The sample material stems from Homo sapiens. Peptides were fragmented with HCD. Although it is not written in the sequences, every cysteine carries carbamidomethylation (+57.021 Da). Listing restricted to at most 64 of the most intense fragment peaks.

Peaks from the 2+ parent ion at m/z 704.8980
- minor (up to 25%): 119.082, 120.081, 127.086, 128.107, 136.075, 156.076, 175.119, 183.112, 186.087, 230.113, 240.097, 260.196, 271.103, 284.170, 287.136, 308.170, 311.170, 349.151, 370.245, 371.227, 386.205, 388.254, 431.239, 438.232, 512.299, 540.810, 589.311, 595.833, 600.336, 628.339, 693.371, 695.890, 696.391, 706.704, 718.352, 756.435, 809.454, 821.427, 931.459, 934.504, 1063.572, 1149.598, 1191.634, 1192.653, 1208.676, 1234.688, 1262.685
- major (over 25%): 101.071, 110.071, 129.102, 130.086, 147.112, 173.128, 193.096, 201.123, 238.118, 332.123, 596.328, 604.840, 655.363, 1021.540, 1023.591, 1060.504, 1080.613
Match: VTQGPGLRPDQLK (high, 99%)
Formula: C61H105N19O19
Precursor mass error: -1.4 ppm
Matched intensity: 63%
Source protein: Unconventional myosin-XVB (MYO15B, Q96JP2)
Protein positions: 2416-2428
Organism: Homo sapiens
Precursor neutral mass: 1407.781 Da
Residues whose order the peaks leave open: P5-L7, P9-D10
Fragment ions: 1080.613 (y10); 147.112 (y1); 129.102 (y1-H2O); 101.071 (imm Q); 655.363 (y12^2); 130.086 (y1-NH3); 1023.591 (y9); 596.328 (y11-NH3^2); 173.128 (a2); 604.840 (y11^2); 1021.540 (b10); 201.123 (b2); 540.810 (y10^2); 260.196 (y2); 183.112 (b2-H2O); 311.170 (b3-H2O); 230.113 (internal-TQ); 388.254 (y3); 595.833 (y11-H2O^2); 696.391 (prec-H2O^2 iso1); 1208.676 (y11); 600.336 (y5); 512.299 (y9^2); 186.087 (internal-QG); 695.890 (prec-H2O^2); 1149.598 (b11); 1262.685 (b12); 809.454 (b8); 370.245 (y3-H2O); 371.227 (y3-NH3); 386.205 (b4); 756.435 (y6); 1234.688 (a12); 287.136 (internal-TQG)